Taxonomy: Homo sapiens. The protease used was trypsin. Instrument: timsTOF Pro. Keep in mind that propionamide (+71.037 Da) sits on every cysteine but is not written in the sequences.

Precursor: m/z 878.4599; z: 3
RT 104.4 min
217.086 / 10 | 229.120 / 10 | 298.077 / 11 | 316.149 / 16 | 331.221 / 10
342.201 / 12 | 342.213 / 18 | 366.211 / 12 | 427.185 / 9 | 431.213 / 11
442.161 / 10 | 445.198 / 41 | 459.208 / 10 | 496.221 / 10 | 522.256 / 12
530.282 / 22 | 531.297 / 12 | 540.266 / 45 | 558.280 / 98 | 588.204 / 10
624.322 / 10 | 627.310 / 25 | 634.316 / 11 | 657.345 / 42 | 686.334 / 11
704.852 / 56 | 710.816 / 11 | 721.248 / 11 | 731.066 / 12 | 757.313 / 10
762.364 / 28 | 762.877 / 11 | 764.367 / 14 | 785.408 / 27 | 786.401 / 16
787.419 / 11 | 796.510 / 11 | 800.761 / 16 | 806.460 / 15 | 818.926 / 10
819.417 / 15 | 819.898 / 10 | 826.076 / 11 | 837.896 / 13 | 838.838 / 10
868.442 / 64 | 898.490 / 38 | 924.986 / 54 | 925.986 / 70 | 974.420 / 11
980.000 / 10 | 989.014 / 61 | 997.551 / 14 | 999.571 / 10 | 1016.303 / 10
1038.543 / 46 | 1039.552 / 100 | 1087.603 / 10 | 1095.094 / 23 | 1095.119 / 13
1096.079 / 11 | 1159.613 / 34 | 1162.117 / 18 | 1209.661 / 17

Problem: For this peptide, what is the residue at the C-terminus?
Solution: R = arginine.

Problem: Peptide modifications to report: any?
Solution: No, none.

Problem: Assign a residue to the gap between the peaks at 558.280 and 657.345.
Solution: A gap of 99.065 fits valine (V), residue mass 99.068.

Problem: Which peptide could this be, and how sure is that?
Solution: SEVELVQLVIDGVNYLIDCERR [0.99]

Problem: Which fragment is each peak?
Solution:
mz,ion
217.09,b2
229.12,int EV
316.15,b3
331.22,y2
342.20,int VEL
427.19,b4-H2O
445.20,b4
530.28,a5
540.27,b5-H2O
558.28,b5
634.32,y4
657.35,b6
704.85,y11++
762.36,y12++
785.41,b7
868.44,y14++
898.49,b8
924.99,y15++
980.00,y16-H2O++
989.01,y16++
997.55,b9
1038.54,y17++
1095.09,y18++
1159.61,y19++

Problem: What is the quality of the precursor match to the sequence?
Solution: The theoretical value, m/z 878.4583, yields a relative error of +1.8 ppm.

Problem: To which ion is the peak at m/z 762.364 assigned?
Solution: The ion at m/z 762.364 is y12++, corresponding to the last 12 residues (DGVNYLIDCERR), charge 2+.

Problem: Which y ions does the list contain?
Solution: y2, y4, y11, y12, y14, y15, y16, y17, y18 and y19.

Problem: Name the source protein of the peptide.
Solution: Creatine kinase U-type, mitochondrial (CKMT1A, P12532), residues 378 to 399.